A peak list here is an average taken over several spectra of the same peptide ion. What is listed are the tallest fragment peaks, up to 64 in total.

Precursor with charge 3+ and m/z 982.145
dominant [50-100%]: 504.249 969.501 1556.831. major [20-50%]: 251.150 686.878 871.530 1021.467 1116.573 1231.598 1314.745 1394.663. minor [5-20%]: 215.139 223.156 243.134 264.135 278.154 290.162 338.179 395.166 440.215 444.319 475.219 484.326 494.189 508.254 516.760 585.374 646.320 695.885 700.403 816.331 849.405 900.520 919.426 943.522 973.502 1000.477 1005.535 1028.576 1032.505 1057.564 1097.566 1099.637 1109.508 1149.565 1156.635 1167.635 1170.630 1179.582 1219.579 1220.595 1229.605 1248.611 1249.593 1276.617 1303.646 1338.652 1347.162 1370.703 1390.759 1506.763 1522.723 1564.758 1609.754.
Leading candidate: HLSPDGSGPALFSLAN[Deamidated]MVKPGTFDPEMK
Conf.: 0.90
Modifications: deamidation on N16
Elemental formula: C131H202N32O41S2
Explained intensity: 26%
Bond coverage: 9 of 27
Protein match: Cell division protein ZipA (zipA, P77173)
Taxon: Escherichia coli
Interpreted peaks:
a2: 223.156
b2: 251.150
y2: 278.154
b3: 338.179
y4: 504.249
b11 2+: 516.760
b10: 919.426
y9: 1021.467
b11: 1032.505
y10: 1149.565
b12: 1179.582
y11-NH3: 1231.598
y26-H2O 2+: 1338.652

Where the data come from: The biological material was derived from Escherichia coli. Fragmentation used: HCD.